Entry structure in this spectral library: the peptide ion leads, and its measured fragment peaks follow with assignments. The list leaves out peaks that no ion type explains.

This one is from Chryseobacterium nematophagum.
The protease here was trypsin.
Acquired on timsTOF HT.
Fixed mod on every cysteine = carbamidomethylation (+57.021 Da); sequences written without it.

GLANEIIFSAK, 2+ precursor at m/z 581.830
```text
mass=305.182, height=15 y(3)
mass=315.131, height=12 int. ANE
mass=428.216, height=15 int. LANE
mass=452.251, height=62 y(4)
mass=468.210, height=23 b(5)-NH3
mass=485.235, height=8 b(5)
mass=565.333, height=100 y(5)
mass=678.419, height=75 y(6)
mass=789.454, height=14 y(7)-H2O
mass=807.463, height=52 y(7)
mass=904.470, height=7 y(8)-NH3
mass=921.506, height=63 y(8)
mass=974.531, height=8 y(9)-H2O
mass=975.510, height=22 y(9)-NH3
mass=992.539, height=93 y(9)
```
P(correct): 0.99

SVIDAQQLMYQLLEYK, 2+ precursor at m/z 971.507
```text
mass=310.176, height=35 y(2)
mass=415.221, height=14 b(4)
mass=439.220, height=46 y(3)
mass=468.245, height=20 b(5)-H2O
mass=486.254, height=39 b(5)
mass=552.306, height=34 y(4)
mass=596.304, height=23 b(6)-H2O
mass=614.314, height=22 b(6)
mass=665.388, height=51 y(5)
mass=724.370, height=18 b(7)-H2O
mass=742.375, height=50 b(7)
mass=793.445, height=63 y(6)
mass=837.443, height=28 b(8)-H2O
mass=855.464, height=39 b(8)
mass=956.506, height=57 y(7)
mass=962.499, height=17 precursor-H2O 2+
mass=968.475, height=13 b(9)-H2O
mass=986.493, height=16 b(9)
mass=1087.550, height=100 y(8)
mass=1200.635, height=55 y(9)
mass=1328.677, height=29 y(10)
mass=1439.727, height=12 y(11)-NH3
mass=1456.755, height=20 y(11)
mass=1509.767, height=10 y(12)-H2O
mass=1527.791, height=12 y(12)
mass=1625.797, height=13 y(13)-NH3
mass=1755.904, height=35 y(14)
```
P(correct): 0.99